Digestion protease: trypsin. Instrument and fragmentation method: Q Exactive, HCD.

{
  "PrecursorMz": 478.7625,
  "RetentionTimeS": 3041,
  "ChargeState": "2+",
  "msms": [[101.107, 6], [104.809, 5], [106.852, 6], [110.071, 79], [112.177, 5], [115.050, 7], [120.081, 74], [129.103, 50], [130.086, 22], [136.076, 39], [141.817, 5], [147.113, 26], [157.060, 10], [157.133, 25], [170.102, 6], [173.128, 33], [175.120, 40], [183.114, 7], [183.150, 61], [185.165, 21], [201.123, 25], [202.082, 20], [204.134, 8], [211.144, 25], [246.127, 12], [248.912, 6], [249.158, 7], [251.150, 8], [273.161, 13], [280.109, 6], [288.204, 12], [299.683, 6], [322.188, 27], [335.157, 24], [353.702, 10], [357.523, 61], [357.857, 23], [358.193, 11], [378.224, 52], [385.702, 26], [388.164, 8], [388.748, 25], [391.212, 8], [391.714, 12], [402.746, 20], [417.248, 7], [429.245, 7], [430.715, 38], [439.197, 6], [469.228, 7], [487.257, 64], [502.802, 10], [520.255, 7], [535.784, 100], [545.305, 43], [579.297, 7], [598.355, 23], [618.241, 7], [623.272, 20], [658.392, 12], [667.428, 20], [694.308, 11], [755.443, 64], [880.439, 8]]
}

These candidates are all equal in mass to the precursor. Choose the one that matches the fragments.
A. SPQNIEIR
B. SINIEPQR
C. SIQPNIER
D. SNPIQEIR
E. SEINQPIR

Answer: D

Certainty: 99%
Annotation:
y1 175.12
b2 202.08
y4 2+ 273.16
y2 288.20
y6 2+ 378.22
y3 417.25
y4 545.31
y5 658.39
y6 755.44